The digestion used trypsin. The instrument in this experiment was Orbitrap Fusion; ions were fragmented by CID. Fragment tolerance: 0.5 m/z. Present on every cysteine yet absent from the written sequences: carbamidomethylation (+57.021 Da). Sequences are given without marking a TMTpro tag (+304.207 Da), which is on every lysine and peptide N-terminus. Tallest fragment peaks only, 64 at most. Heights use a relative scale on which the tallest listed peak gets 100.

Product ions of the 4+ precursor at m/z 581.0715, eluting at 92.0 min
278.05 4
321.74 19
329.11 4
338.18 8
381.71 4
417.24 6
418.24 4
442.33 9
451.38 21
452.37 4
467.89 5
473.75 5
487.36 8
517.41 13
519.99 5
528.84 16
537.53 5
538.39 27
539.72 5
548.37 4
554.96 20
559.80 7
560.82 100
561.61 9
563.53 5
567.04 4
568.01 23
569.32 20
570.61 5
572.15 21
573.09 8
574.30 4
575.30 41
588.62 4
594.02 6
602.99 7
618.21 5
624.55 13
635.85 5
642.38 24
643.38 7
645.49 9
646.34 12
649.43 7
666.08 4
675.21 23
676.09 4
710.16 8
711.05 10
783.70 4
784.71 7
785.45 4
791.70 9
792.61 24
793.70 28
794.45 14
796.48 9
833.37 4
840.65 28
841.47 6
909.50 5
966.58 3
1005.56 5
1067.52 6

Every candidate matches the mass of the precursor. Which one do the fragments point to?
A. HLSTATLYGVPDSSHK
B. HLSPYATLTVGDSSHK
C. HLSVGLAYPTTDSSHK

B, which is HLSPYATLTVGDSSHK. Match counts for b and y ions: 15 for A, 22 for B and 14 for C.

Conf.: 0.99
Assigned peaks:
y13^3: 560.82
y13^2: 840.65
b3: 642.38
y10^2 or y3: 675.21
y8^2: 568.01
y1: 451.38
b3^2: 321.74
y9^2 or b15^3: 624.55
y7^2: 517.41
b1: 442.33
b6^2: 487.36
b3+i: 643.38
y1+i: 452.37